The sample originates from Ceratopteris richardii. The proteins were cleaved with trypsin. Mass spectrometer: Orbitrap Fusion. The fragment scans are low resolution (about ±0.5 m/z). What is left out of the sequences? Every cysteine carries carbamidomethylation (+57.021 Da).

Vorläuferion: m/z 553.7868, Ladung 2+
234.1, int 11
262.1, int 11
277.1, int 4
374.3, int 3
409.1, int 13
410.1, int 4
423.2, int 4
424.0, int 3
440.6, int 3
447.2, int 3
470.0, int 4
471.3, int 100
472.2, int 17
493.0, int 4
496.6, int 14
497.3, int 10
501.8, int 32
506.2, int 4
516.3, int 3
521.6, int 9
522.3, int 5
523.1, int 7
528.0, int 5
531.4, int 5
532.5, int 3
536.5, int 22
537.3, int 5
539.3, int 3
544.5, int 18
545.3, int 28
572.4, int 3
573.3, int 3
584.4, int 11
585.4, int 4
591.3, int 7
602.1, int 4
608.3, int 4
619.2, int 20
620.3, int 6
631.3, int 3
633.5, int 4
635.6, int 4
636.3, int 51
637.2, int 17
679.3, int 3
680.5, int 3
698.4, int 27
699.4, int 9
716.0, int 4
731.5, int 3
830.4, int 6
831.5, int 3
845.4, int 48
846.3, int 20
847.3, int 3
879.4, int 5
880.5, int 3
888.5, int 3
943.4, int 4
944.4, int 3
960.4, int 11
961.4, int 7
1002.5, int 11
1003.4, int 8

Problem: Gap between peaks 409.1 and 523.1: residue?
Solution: The match is asparagine (N): gap 114.0, residue mass 114.0.

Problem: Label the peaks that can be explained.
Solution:
234.1  a2
262.1  b2
374.3  y3
409.1  b3
410.1  b3 M+1
423.2  y7^2
471.3  y4
472.2  y4 M+1
496.6  y8^2
506.2  b4-17
523.1  b4
544.5  parent-18^2
584.4  y5
585.4  y5 M+1
608.3  a5
619.2  b5-17
620.3  b5-17 M+1
636.3  b5
637.2  b5 M+1
698.4  y6
699.4  y6 M+1
830.4  b7-17
831.5  b7-17 M+1
845.4  y7
846.3  y7 M+1
943.4  b8-17
944.4  b8-17 M+1
960.4  b8
961.4  b8 M+1

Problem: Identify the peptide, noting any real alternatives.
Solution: NFM(+15.99)NLPNIK
Assignment confidence: very high, 99%